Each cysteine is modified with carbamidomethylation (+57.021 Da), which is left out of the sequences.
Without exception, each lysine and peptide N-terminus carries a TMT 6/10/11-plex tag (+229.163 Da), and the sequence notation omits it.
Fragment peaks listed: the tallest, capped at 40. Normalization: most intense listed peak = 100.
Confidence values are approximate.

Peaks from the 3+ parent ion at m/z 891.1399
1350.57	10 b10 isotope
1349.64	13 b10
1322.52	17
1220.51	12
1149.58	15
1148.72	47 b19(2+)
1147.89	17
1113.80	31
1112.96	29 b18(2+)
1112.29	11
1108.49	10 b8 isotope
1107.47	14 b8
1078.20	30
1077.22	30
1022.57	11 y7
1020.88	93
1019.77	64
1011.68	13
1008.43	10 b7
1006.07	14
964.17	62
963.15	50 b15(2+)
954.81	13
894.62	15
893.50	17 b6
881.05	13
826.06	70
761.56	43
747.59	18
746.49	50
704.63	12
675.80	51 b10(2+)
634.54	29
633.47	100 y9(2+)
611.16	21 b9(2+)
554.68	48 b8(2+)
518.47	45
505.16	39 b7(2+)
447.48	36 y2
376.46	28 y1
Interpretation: LGEHNIN[+0.9840]VLEGNEQFVNSAK
Confidence in the match: 75%
Could also be: LGEHN[+0.9840]INVLEGNEQFVNSAK (20%)
Too few site-determining ions to place the modification firmly.

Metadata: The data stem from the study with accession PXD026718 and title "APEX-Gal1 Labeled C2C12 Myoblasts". This sample is of Mus musculus origin. Enzyme used for proteolysis: trypsin. How were the spectra acquired? On Orbitrap Fusion, using CID. Fragment masses are of low resolution, good to about 0.5 m/z.